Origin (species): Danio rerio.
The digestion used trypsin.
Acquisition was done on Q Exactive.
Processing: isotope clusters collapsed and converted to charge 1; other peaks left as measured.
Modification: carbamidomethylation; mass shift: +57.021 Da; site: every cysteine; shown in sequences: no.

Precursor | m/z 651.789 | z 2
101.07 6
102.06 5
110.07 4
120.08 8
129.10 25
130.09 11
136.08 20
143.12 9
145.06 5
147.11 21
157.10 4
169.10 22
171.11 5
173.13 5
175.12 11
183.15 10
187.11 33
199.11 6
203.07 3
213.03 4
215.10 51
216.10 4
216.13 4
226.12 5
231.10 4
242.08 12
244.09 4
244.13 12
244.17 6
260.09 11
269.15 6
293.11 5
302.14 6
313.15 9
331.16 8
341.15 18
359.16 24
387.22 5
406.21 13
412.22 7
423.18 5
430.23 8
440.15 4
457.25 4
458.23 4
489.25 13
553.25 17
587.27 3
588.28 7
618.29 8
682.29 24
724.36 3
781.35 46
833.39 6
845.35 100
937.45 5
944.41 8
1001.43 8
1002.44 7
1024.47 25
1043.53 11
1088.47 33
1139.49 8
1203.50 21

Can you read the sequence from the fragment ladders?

Converting the precursor at m/z 651.789 (2+) to neutral mass gives 1301.563 Da.

y ions read from the C-terminal end; the starting point is water plus a proton (19.018):
y1 147.11: +128.09 = K
y3 406.21: +259.10 = tentatively C(+57.02) + V, or M + Q, order unknown
y4 553.25: +147.04 = M(+15.99)
y5 682.29: +129.04 = E
y6 845.35: +163.06 = Y
y7 944.41: +99.06 = V
y9 1088.47: +144.06 = tentatively G + S, order unknown
y10 1203.50: +115.03 = D
MH+ - last y ion: 99.07 = V

Series: b; read from: N-terminus; start: a proton (1.007):
b2 215.10: +214.09 = tentatively D + V, order unknown
b3 302.14: +87.04 = S
b4 359.16: +57.02 = G
b5 458.23: +99.07 = V

From these steps alone: VDSGVYEM[Oxidation]<259.10>K.

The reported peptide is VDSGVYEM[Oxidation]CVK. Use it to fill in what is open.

Gap 259.10 -> C[Carbamidomethyl]V (259.099)
Total: 1301.563 Da calculated, 1301.563 Da from the precursor.

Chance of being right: 0.99
Assigned peaks: 102.06 (imm E), 129.10 (y1-H2O), 130.09 (y1-NH3), 136.08 (imm Y), 145.06 (int. SG), 147.11 (y1), 157.10 (int. GV), 187.11 (a2), 203.07 (int. DS), 215.10 (b2), 226.12 (int. SGV-H2O), 242.08 (int. DSG-H2O), 244.13 (int. SGV), 260.09 (int. DSG), 293.11 (int. YE), 302.14 (b3), 331.16 (a4), 341.15 (b4-H2O), 359.16 (b4), 406.21 (y3), 423.18 (y6^2+), 430.23 (a5), 440.15 (int. YEM[Oxidation]), 458.23 (b5), 489.25 (y4-CH4SO), 553.25 (y4), 618.29 (y5-CH4SO), 682.29 (y5), 781.35 (y6-CH4SO), 845.35 (y6), 937.45 (y8-CH4SO), 944.41 (y7), 1024.47 (y9-CH4SO), 1088.47 (y9), 1203.50 (y10)